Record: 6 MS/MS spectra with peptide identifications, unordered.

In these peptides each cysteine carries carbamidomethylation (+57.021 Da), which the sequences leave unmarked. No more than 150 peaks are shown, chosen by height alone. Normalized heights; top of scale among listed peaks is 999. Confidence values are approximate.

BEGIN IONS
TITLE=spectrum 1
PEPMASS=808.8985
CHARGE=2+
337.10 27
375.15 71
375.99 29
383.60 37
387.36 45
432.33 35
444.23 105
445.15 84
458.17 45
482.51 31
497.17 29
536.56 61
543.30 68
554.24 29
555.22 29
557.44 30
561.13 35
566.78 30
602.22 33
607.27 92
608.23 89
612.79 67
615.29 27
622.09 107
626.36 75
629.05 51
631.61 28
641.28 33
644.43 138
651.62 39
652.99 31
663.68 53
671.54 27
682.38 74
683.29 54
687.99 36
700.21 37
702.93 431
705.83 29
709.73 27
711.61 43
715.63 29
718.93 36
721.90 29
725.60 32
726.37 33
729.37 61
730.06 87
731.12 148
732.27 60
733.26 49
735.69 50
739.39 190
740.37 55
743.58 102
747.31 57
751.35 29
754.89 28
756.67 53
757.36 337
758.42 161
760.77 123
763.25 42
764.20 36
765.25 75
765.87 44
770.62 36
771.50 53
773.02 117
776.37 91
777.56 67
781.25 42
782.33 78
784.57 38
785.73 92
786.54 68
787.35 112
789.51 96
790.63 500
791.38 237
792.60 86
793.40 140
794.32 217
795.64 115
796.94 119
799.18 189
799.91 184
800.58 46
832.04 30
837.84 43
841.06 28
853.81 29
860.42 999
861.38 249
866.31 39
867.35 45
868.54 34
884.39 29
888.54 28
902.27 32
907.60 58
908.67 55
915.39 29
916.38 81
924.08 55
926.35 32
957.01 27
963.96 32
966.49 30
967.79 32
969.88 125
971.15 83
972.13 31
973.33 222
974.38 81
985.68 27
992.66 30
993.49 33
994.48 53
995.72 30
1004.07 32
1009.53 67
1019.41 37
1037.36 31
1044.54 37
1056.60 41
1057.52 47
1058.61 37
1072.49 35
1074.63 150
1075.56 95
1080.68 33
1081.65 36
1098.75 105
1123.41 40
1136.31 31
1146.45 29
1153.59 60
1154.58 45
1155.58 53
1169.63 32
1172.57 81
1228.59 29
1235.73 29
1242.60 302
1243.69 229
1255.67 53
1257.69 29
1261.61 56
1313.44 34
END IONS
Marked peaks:
- 375.15: b3
- 432.33: y3
- 444.23: a4
- 622.09: y11++
- 626.36: b6-H2O
- 644.43: b6
- 731.12: y12++
- 739.39: b7-H2O
- 740.37: b7-H2O 13C
- 757.36: b7
- 758.42: b7 13C
- 799.91: parent-H2O++
- 860.42: y7
- 861.38: y7 13C
- 973.33: y8
- 974.38: y8 13C
- 1074.63: y9
- 1075.56: y9 13C
- 1242.60: y11
- 1243.69: y11 13C
Best candidate: VGW[Dioxidation]PATLPTTEQER
Probability correct: 90%
Lower-ranked matches: none close

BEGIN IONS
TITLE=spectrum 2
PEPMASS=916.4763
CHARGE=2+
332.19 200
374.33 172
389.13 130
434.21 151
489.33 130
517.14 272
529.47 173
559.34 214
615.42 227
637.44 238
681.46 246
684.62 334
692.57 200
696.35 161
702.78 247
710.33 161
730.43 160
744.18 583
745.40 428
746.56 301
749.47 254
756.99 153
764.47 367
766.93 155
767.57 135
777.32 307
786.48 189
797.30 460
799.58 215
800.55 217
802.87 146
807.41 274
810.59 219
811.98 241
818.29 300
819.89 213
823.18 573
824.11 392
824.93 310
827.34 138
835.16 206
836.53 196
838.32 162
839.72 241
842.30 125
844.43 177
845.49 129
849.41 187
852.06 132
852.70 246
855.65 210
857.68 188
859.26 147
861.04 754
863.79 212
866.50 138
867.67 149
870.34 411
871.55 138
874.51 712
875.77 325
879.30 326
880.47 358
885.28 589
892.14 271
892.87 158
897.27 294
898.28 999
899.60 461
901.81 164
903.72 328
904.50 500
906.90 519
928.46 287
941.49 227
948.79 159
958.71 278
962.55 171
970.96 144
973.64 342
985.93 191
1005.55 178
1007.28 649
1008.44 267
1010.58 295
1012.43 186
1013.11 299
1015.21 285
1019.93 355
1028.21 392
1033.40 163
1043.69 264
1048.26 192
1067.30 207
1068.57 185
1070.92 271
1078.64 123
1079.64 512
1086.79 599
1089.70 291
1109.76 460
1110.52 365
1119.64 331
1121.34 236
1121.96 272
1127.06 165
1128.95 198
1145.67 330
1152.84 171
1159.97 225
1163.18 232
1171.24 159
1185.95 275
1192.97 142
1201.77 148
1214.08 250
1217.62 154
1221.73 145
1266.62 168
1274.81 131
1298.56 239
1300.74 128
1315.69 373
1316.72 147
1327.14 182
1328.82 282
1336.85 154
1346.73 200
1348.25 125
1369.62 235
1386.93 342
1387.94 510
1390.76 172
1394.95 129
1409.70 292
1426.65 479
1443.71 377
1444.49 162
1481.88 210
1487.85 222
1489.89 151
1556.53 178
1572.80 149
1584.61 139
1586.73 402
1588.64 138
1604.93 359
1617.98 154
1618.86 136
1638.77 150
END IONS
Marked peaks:
- 389.13: y3
- 489.33: a4
- 517.14: b4
- 559.34: y5
- 842.30: b7-NH3
- 859.26: b7
- 874.51: y8
- 941.49: b8-NH3
- 973.64: y9
- 1086.79: y10
- 1201.77: y11
- 1315.69: y12
- 1316.72: y12 13C
- 1386.93: y13
- 1443.71: b13
- 1604.93: y14
Best candidate: NIW[Dioxidation]ANDLVDSIAVLEK
Probability correct: 85%
Lower-ranked matches: none close

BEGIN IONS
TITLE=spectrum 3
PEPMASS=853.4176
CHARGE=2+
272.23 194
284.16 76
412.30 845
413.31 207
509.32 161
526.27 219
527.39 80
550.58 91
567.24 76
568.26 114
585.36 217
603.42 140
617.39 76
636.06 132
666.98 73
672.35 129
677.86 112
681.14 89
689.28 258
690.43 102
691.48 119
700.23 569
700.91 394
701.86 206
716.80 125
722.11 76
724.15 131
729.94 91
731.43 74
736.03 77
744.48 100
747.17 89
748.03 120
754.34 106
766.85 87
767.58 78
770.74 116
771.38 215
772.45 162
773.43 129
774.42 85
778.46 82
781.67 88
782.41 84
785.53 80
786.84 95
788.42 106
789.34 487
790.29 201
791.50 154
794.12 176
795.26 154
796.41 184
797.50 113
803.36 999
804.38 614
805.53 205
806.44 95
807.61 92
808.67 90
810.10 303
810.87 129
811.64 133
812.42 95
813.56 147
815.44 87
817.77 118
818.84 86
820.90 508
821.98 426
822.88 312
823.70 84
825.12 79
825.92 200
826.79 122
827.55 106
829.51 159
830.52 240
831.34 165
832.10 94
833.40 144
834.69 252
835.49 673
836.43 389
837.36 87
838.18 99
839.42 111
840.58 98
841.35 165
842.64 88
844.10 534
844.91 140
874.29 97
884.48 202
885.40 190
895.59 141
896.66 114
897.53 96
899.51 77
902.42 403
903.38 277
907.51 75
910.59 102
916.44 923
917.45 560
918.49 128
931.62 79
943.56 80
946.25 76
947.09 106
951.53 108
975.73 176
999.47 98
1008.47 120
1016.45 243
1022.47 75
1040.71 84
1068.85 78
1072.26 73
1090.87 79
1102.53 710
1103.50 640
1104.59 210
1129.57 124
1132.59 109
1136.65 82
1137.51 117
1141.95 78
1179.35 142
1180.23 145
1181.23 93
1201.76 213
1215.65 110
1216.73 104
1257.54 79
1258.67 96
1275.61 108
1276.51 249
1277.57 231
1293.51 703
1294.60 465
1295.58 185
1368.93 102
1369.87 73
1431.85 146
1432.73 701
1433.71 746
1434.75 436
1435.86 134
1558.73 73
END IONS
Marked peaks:
- 412.30: y4
- 413.31: y4 13C
- 526.27: y5
- 527.39: y5 13C
- 689.28: y6
- 690.43: y6 13C
- 766.85: y13++
- 789.34: b7
- 790.29: b7 13C
- 803.36: y7
- 804.38: y7 13C
- 844.10: parent-H2O++
- 899.51: y8-NH3
- 902.42: b8
- 903.38: b8 13C
- 916.44: y8
- 917.45: y8 13C
- 1016.45: b9
- 1102.53: y9
- 1215.65: y10
- 1216.73: y10 13C
- 1276.51: b11-NH3
- 1277.57: b11-NH3 13C
- 1293.51: b11
- 1294.60: b11 13C
- 1558.73: b14
Best candidate: ATSDDLWINYNPPAK as its M+1 isotope
Probability correct: 99%
Lower-ranked matches: none close

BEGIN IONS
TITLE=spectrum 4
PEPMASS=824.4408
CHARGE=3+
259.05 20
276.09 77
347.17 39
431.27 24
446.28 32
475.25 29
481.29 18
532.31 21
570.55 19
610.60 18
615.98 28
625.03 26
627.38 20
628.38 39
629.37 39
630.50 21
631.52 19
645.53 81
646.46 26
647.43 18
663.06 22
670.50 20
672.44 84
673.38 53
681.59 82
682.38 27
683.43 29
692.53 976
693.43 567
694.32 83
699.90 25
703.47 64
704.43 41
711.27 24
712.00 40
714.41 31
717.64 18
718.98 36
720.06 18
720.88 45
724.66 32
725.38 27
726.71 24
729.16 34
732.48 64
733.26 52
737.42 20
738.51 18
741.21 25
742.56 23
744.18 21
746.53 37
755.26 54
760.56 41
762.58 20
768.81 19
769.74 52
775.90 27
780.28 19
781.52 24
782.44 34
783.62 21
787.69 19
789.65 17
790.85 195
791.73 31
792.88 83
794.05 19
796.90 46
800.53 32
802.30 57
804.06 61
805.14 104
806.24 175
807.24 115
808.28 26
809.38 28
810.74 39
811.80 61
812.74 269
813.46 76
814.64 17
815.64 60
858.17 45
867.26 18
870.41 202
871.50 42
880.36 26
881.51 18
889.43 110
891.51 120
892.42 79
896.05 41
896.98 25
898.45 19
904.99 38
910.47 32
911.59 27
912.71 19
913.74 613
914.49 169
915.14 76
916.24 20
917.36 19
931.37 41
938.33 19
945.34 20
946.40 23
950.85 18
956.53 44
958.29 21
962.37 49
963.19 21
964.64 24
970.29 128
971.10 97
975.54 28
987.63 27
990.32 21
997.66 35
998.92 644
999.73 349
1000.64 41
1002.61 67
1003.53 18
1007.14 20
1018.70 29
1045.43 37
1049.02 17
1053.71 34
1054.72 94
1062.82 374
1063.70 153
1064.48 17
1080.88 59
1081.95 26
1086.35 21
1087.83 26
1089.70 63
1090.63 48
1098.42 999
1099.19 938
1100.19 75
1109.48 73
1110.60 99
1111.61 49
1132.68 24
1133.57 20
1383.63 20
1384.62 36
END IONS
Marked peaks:
- 276.09: b2
- 347.17: b3
- 431.27: y4
- 475.25: b4
- 532.31: b5
- 645.53: y6 or b6
- 782.44: y7
- 783.62: y7 13C
- 870.41: y17++
- 910.47: y9
- 913.74: y18++ or b18++
- 970.29: y19++
- 997.66: y10
- 998.92: y20++
- 1062.82: y21++
- 1098.42: y22++
- 1110.60: y11
- 1111.61: y11 13C
Best candidate: FQAQGLSTTDLVVLSGAHTIGQAR as its M+1 isotope
Probability correct: 99%
Lower-ranked matches: none close

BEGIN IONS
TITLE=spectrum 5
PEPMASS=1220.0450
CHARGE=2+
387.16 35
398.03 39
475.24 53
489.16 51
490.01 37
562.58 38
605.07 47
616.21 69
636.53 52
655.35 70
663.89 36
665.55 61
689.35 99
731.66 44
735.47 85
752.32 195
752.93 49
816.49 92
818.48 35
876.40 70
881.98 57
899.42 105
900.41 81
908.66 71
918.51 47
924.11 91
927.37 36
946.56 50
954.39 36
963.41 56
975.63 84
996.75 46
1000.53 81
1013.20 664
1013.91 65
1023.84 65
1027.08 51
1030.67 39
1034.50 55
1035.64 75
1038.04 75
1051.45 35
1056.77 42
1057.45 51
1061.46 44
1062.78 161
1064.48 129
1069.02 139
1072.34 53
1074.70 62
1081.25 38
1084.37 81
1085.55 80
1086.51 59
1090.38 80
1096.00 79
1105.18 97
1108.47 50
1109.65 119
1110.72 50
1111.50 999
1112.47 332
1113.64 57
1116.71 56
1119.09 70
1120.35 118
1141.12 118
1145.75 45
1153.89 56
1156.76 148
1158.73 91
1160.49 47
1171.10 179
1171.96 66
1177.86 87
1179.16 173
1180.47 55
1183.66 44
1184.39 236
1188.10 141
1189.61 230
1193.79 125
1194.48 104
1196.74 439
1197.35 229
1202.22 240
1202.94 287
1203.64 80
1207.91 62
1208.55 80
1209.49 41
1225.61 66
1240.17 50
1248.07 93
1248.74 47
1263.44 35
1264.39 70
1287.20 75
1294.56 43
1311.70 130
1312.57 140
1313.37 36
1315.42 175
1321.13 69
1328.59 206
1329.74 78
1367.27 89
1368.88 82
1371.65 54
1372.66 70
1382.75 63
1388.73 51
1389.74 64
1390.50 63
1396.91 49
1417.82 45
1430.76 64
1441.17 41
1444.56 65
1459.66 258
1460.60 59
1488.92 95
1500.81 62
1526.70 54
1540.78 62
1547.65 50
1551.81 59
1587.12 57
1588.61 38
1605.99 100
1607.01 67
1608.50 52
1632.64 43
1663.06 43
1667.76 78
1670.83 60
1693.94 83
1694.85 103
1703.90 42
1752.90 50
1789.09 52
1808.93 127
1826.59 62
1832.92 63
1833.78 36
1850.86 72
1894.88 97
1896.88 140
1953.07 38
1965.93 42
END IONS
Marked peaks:
- 475.24: y3
- 735.47: y5-NH3
- 752.32: y5
- 816.49: b9-NH3
- 899.42: y6
- 963.41: b10-NH3
- 1034.50: b11-NH3
- 1051.45: b11
- 1111.50: y8
- 1112.47: y8 13C
- 1196.74: b12-H2O
- 1208.55: y9-NH3
- 1209.49: y9-NH3 13C
- 1225.61: y9
- 1311.70: b13-NH3
- 1328.59: b13
- 1329.74: b13 13C
- 1371.65: y10-NH3
- 1388.73: y10
- 1459.66: y11
- 1460.60: y11 13C
- 1540.78: b15
- 1588.61: y12-H2O
- 1693.94: y13
- 1694.85: y13 13C
- 1832.92: b17-H2O
- 1850.86: b17
- 1894.88: y15
Best candidate: GFGGILSNSM[Oxidation]AYNPDFYNWNR
Probability correct: 99%
Lower-ranked matches: none close

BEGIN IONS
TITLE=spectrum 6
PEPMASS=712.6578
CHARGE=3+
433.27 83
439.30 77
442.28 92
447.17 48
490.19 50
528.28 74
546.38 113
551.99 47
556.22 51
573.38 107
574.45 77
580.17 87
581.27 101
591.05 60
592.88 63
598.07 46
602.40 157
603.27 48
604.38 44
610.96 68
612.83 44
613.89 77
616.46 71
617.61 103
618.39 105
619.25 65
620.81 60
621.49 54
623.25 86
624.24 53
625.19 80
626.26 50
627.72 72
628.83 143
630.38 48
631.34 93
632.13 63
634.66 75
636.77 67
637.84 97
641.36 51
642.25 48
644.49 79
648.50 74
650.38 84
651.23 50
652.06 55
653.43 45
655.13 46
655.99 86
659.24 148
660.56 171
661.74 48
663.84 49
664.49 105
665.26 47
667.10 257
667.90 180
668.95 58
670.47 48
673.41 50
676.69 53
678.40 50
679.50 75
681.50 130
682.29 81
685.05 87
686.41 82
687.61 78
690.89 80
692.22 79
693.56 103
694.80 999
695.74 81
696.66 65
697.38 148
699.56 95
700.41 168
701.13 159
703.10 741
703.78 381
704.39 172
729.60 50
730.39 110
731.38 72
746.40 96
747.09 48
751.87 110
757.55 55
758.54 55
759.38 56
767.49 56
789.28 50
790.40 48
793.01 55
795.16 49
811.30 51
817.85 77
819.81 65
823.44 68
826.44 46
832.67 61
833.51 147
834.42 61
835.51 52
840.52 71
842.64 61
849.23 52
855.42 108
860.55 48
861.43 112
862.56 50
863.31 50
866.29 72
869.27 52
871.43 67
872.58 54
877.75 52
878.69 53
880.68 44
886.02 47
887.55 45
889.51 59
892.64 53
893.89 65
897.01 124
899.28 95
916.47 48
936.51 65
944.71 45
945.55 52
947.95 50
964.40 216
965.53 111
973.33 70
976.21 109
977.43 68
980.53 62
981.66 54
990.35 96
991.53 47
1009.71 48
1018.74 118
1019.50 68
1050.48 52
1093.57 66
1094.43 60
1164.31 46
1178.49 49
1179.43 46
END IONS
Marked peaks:
- 439.30: y3
- 490.19: b4
- 546.38: y8++
- 602.40: y4
- 603.27: y4 13C
- 618.39: b5
- 637.84: b11++
- 660.56: y15+++
- 694.80: b12-H2O++ or b12-NH3++
- 697.38: b6-H2O
- 703.10: b12++
- 730.39: y5
- 861.43: y6
- 862.56: y6 13C
- 897.01: y14++
- 899.28: b15++
- 990.35: y15++
- 1018.74: y16++
- 1178.49: y9
Best candidate: VGWM[Oxidation]KPLESDDMQYTYR as its M+1 isotope
Probability correct: 98%
Lower-ranked matches: none close

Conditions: Sample source (organism): Ceratopteris richardii. Protease for the digest: trypsin. Acquisition was done on Orbitrap Fusion. Fragment m/z values are accurate only to about 0.5.